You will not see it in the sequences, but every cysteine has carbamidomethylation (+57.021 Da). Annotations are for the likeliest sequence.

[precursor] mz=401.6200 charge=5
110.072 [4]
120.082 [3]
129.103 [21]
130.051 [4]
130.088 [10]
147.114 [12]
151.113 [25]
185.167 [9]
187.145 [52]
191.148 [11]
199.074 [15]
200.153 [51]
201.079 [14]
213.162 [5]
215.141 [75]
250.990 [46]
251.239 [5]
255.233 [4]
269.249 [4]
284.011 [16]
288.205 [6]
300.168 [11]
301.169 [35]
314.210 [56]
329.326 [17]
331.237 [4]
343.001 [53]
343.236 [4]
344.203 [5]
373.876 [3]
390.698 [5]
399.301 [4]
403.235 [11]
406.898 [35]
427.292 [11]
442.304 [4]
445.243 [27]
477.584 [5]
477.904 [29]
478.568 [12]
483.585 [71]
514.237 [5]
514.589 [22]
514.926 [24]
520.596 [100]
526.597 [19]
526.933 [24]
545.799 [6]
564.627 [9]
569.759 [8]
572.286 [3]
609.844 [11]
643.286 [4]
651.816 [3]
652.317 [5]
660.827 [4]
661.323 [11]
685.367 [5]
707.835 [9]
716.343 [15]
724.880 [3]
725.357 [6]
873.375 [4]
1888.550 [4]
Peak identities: 110.072 [Imm-H] | 120.082 [Imm-F] | 129.103 [y_1-H2O] | 130.088 [y_1-NH3] | 147.114 [y_1] | 187.145 [a_2] | 215.141 [b_2] | 314.210 [b_3] | 344.203 [y_5++] | 373.876 [y_8+++] | 399.301 [a_4] | 406.898 [y_9+++] | 427.292 [b_4] | 445.243 [y_10+++] | 483.585 [y_11+++] | 526.597 [y_12+++] | 526.933 [y_12+++ M+1] | 609.844 [y_9++] | 724.880 [y_11++]
Call: TLVIEDDVRFEHQFKK
ID confidence: 99%
Next best: none close
Precursor mass error: +8.0 ppm
Share of listed intensity explained: 41%
Protein match: Procollagen galactosyltransferase 2 (COLGALT2, Q8IYK4)
Observed mass: 2003.064 Da

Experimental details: The sample derives from Homo sapiens. Cleaved with trypsin. Fragmentation: HCD.